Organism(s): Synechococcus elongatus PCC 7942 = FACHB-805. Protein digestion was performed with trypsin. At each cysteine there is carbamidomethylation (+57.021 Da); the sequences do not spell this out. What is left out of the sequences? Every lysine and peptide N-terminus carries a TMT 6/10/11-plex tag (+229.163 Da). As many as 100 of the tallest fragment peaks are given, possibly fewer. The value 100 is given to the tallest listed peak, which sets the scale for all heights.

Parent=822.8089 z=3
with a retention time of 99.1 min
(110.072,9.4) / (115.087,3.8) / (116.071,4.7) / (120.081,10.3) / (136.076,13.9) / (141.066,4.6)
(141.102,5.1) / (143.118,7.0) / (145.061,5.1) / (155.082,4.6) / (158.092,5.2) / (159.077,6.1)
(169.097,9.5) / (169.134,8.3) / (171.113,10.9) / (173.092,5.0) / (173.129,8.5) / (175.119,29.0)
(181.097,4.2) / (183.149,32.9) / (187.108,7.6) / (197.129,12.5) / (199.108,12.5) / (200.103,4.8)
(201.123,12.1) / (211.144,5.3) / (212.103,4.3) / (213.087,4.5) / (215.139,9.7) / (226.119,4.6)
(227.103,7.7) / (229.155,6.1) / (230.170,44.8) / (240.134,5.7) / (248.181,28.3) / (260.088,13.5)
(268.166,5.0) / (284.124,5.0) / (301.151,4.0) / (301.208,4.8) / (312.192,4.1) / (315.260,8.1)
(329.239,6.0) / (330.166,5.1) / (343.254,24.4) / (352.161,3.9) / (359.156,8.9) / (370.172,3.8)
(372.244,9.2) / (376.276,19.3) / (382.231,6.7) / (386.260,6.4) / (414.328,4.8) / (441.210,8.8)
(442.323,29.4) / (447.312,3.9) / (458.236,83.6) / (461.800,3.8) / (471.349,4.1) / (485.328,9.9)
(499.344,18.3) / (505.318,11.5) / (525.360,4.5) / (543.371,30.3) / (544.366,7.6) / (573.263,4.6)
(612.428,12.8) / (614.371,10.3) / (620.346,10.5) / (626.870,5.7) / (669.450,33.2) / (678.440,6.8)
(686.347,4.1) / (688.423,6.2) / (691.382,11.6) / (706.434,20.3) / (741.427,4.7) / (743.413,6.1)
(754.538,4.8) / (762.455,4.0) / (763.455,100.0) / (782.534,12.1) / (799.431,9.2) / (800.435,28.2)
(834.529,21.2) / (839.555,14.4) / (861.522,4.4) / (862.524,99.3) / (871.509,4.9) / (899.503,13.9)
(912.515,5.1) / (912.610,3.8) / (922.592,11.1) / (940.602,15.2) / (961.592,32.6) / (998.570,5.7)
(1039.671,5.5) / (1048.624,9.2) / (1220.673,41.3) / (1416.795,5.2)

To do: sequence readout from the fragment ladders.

A neutral mass of 2465.405 Da follows from the precursor at m/z 822.8089 with charge 3+.

Start at 19.018 (water plus a proton) and follow the y series from the C-terminus:
y1 175.119: +156.101 = R
y(n) 458.236: +283.117 = a gap, perhaps P + W
y(n) 573.263: +115.027 = D
y(n) 686.347: +113.084 = L/I
y(n) 799.431: +113.084 = L/I
y(n) 912.515: +113.084 = L/I
Going from the last y ion to the whole peptide (MH+): 1553.90 = a stretch that the mass alone does not identify

Reading from the N-terminal end, the b series starts at a proton (1.007):
b1 329.239: +328.232 = V with the terminal +229.16
b2 386.260: +57.021 = G
b3 499.344: +113.084 = L/I
b4 612.428: +113.084 = L/I
b5 669.450: +57.022 = G
b6 782.534: +113.084 = L/I
b7 839.555: +57.021 = G
b8 940.602: +101.047 = T
b9 1039.671: +99.069 = V

Between the cleavages of b 1039.671 and y 912.515, by the precursor mass: 515.23 = a stretch that the mass alone does not identify

Result: VGLLGLGTV[515.23]LLLD[283.117]R, incomplete where a mass is shown. Read L as L or I.

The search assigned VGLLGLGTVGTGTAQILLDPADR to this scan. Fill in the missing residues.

The gap of 515.23 is GTGTAQ, calculated 515.234.
The gap of 283.117 is PAD, calculated 283.117.
Its calculated mass is 2465.406 Da, and the precursor gives 2465.405.

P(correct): 99%
Peak assignments: [(158.092, "y1-NH3"), (175.119, "y1"), (181.097, "y3^2+"), (230.170, "whole tag"), (284.124, "int(DPA)"), (301.151, "int(TAQ)"), (329.239, "b1"), (386.260, "b2"), (441.210, "y4-NH3"), (458.236, "y4"), (471.349, "a3"), (499.344, "b3"), (573.263, "y5"), (612.428, "b4"), (669.450, "b5"), (686.347, "y6"), (754.538, "a6"), (782.534, "b6"), (799.431, "y7"), (839.555, "b7"), (912.515, "y8"), (912.610, "a8"), (922.592, "b8-H2O"), (940.602, "b8"), (1039.671, "b9")]